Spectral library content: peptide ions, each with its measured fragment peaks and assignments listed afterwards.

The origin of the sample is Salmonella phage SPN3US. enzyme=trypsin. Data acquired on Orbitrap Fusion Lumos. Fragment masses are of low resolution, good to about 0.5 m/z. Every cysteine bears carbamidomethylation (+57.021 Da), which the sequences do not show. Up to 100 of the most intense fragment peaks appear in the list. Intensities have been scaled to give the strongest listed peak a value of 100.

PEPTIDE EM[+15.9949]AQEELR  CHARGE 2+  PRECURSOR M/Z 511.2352
110.19 7
129.12 25
130.19 10
136.30 5
147.09 21
155.12 6
167.10 28
171.16 5
175.19 26 y1
178.13 6
183.25 6
185.24 10
195.15 44
196.16 21
200.14 9
211.20 6
213.16 15
216.22 6
223.24 9
224.16 8
226.19 5
238.18 8
240.33 10
242.22 5
244.17 19
247.26 5
251.15 15
252.21 22
256.11 5
258.30 5
259.11 62 b2-H2O
260.22 8
266.14 14
268.14 12
269.15 9
270.28 25
271.30 5
277.19 9 b2
283.25 9
284.17 11
288.23 29 y2
300.28 5
311.26 5
313.26 7
319.17 8
328.52 6
329.23 5
330.14 21 b3-H2O
337.25 10
338.13 5
341.26 5
347.22 23
348.18 5 b3
355.28 7
361.21 5
365.22 22
380.15 10
382.34 5
383.33 12
387.26 7
394.28 9
397.26 9
398.23 28
404.19 7
412.34 7
414.60 6
417.27 23 y3
422.41 5
440.24 10
443.70 5
447.33 8
452.64 6
458.25 7 b4-H2O
461.52 8
465.31 5
467.30 15
468.33 6
470.51 10
475.37 5
476.35 7 b4
481.16 8
482.21 6
483.25 26
484.34 26
493.34 61
494.30 44
502.25 12 p-H2O^2+
502.96 6
505.33 11
528.23 10
546.28 52 y4
547.28 8 y4 M+1
656.38 8 y5-H2O
657.37 19 y5-NH3
674.35 34 y5
710.32 20
728.46 11
732.45 5
745.43 100 y6
746.33 11 y6 M+1
Certainty: secure

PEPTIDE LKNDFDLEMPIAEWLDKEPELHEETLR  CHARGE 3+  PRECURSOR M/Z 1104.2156
120.08 9 imm(F)
129.06 100
130.05 8
159.08 19 imm(W)
175.26 17
183.17 7
185.25 6
186.08 7
197.15 9
226.17 8
227.08 7
229.20 7
230.09 10
242.17 35 b2
243.14 9
244.15 8
271.19 6 y2-NH3
316.15 6
329.23 7
341.22 8
342.05 6
344.20 7
356.22 16 b3
357.17 8
358.15 10
373.10 6
377.18 12
378.15 8
389.26 12 y3
411.26 15
415.20 6
425.30 6
440.27 8
443.26 6 a4
455.15 6
457.20 6
471.22 15 b4
472.25 9
492.26 10
496.27 8
500.29 6 y4-H2O
509.23 7
514.30 8
518.28 12 y4
542.31 8
543.35 6
562.42 8 y9^2+
569.24 7
585.32 8
587.23 6
588.33 6
590.37 7
597.29 11
599.32 59 y14^3+
600.34 11
602.38 7 b10^2+
613.34 7
618.05 12
619.16 9
620.29 8
647.25 7 y5
648.18 7
671.24 6
672.22 7
690.69 7
691.31 7
714.33 16
716.31 7 b6-NH3
717.51 6
733.35 13 b6
734.32 13
735.35 7
742.35 8
748.64 6
784.38 16 y6
785.41 10
813.53 10
818.42 7 a7
825.46 6
846.49 6 b7
847.34 6
862.29 6
897.53 9 y7
898.59 14
975.48 9 b8
998.19 8 y16^2+
998.92 7
1038.56 7
1055.50 13
1095.12 8
1098.87 8
1123.57 44 y9
1124.50 36 y9 M+1
1125.50 11
1169.17 13
1225.64 9
1233.38 9 y20^2+
1252.62 8 y10
1253.54 7 y10 M+1
1353.60 9
Certainty: secure

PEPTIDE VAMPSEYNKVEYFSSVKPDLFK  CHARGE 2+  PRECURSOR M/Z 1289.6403
104.15 12 imm(M)
129.13 20 y1-H2O
143.23 9
171.11 20 b2
175.13 11
185.14 10
213.20 11
243.19 7
257.21 10
260.22 7
294.23 17 y2
296.16 10
300.16 9
302.16 7 b3
314.22 10
316.16 9
318.17 20
326.21 22
355.28 9
357.27 7
373.21 7
374.30 10
383.21 7
385.19 8
389.24 13 y3-H2O
401.26 7
407.31 24 y3
417.16 11
427.18 7
445.31 12
449.35 8
454.31 8
456.24 11
473.21 12
474.29 12
477.17 7
482.16 8
484.26 15
500.39 6
502.24 9
518.24 10
539.31 9
557.37 7
575.23 7
583.43 6
591.28 9
595.15 9
597.41 10
601.38 17 y5-H2O
614.35 6
615.44 11
619.32 100 y5
620.31 36 y5 M+1
640.26 12
641.24 7
643.39 47
644.36 25
658.31 17
659.20 12
676.41 7
698.23 8
702.40 6
719.44 16
726.36 6
727.34 6
730.38 8
742.45 7
747.41 26 y6
748.56 8 y6 M+1
753.44 10
761.40 9
771.40 17
772.51 10
790.35 16
791.44 10
800.36 7
818.40 11
841.37 9
874.48 7 b8-H2O
882.40 8
892.50 7
900.46 13
901.35 8
905.39 8
918.44 8
933.45 9 y8
934.39 7
947.36 7
995.62 6
1013.56 7
1014.63 8
1020.57 12 y9 or b9
1021.69 14
1037.37 7
1119.47 8 b10
1139.18 18 y19^2+
1139.80 11
1149.56 7 y10-H2O
1167.62 11 y10
1548.73 8
Certainty: probable